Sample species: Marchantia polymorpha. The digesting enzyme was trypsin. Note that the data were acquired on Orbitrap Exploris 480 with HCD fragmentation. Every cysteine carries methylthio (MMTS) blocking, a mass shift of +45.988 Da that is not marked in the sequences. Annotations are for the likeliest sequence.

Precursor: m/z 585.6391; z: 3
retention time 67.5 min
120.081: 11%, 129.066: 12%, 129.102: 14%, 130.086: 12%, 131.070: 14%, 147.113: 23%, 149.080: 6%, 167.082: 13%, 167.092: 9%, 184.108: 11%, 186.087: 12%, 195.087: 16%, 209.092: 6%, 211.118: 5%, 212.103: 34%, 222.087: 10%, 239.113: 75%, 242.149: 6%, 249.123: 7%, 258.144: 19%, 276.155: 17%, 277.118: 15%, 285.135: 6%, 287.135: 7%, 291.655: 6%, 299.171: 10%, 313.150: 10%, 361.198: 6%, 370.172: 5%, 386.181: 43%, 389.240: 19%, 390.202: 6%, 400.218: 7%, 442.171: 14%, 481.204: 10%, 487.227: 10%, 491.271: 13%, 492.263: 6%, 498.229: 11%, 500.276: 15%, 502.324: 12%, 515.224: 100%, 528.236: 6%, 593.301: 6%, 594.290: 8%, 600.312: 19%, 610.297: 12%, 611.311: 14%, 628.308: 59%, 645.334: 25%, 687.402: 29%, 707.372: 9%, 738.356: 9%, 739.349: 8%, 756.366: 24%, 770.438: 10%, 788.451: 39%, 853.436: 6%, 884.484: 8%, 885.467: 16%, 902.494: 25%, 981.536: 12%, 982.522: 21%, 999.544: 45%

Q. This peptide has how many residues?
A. 15 residues in total.

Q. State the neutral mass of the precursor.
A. It is 1753.895 Da, since (m/z − 1.00728) × 3 gives that value.

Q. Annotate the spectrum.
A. y1 147.113, y2 276.155, y3 389.240, y4 502.324, y6 687.402, y7 788.451, y8 902.494, y9 999.544, y9^2 500.276, b2 239.113, b3 386.181, b4 515.224, b5 628.308, b6 756.366, y1-18 129.102, y1-17 130.086, y2-18 258.144, y7-18 770.438, y8-18 884.484, y8-17 885.467, y9-18 981.536, y9-17 982.522, y9-18^2 491.271, b5-18 610.297, b6-18 738.356, b6-17^2 370.172, a2 211.118, a4 487.227, a5 600.312, int PN-28 184.108, int GQ 186.087, int PN 212.103, int LQ 242.149, int FE-28 249.123, int FE 277.118, int HF 285.135, int TGQ 287.135, int GQL 299.171, int PNT 313.150, int FEL 390.202, int TGQL 400.218, int PNTGQ 498.229, int PNTGQL 611.311, immonium F 120.081

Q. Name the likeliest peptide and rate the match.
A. THFELQPNTGQLIEK
Estimated probability: 99%
Could also be: none found

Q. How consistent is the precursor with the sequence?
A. Error -2.5 ppm vs. calculated m/z 585.6406.

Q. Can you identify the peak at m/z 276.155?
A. Peak at m/z 276.155, assigned y2: the last 2 residues (EK), charge 1+.

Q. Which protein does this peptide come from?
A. Uncharacterized protein (Mp_1g20470, A0AAF6ASA7), residues 824 to 838; number of other genes with the same peptide: 1.